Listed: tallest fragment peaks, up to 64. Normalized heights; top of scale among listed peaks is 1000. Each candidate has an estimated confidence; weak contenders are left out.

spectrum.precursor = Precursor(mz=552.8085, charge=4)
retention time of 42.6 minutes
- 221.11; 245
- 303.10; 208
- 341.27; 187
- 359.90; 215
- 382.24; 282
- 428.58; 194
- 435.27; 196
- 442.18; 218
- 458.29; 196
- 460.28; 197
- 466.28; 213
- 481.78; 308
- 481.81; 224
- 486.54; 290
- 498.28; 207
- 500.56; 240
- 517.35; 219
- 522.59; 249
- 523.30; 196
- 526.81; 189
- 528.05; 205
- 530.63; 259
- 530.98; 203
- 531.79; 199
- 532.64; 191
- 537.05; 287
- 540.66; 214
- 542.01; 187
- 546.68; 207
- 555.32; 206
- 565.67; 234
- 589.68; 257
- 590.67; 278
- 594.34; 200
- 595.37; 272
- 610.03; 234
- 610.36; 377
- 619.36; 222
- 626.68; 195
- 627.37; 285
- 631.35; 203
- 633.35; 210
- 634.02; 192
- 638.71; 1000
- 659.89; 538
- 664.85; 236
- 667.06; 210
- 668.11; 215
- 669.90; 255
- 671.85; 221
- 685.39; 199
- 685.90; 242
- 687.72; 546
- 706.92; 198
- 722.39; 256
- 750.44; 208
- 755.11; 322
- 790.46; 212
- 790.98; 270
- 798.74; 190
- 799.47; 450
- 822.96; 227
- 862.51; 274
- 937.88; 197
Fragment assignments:
y2: 221.11
b3: 442.18
y12+++: 466.28
y15+++: 589.68
y16+++: 638.71
b10-H2O++: 664.85
y17+++: 687.72
y8: 862.51
Possible peptides:
1. FM(ox)FLEQLRKHFGIKVPTT (90%)
Modified residues: oxidation on M2; Molecular formula: C104H162N26O25S; Precursor error: +5.6 ppm; Bond coverage: 6 of 17; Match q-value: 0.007; Protein match: Mitochondrial dicarboxylate carrier (Slc25a10, Q9QZD8); Position in protein: 270-287; Organism: Mus musculus; Precursor neutral mass: 2207.205 Da; Order not fixed by the main ion series: L4-Q6, L7-H10, F11-P16

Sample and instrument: The sample was taken from Mus musculus. Experimental condition: material: liver; extract: endogenous peptide extract. Note that the peptides were measured with no protease digestion. The peptides were measured on timsTOF HT.